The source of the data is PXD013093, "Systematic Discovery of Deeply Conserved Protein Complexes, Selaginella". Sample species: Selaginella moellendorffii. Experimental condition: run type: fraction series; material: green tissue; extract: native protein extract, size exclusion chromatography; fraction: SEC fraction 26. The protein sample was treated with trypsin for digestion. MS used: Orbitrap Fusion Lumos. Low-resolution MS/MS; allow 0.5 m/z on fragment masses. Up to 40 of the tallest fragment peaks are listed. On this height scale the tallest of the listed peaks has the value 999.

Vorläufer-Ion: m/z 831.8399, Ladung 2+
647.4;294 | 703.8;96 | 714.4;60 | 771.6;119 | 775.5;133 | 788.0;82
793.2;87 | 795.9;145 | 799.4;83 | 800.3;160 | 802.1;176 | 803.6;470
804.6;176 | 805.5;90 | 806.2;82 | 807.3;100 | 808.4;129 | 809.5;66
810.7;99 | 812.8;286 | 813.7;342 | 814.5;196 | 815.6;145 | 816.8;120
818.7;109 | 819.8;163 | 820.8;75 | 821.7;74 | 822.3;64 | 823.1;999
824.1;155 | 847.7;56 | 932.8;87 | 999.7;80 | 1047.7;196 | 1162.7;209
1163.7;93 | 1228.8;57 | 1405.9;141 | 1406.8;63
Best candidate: QEGGEDDEGVDDQAAK - probable
Modifications: none
Formula: C64H99N19O33
Calculated mass: 1661.6653 Da
Matched intensity: 44%
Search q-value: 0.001
Neutral mass: 1661.665 Da
Specificity: one end was not made by the enzyme
Order not fixed by the main ion series: Q1-E2, G3-E5, D7-E8, G9-V10, D11-K16
Identified fragments:
823.1: precursor-H2O 2+
803.6: y8
647.4: y6
1162.7: y11
1047.7: y10
804.6: y8 13C
1405.9: y14
1163.7: y11 13C
999.7: b10-NH3
1406.8: y14 13C
714.4: b7-NH3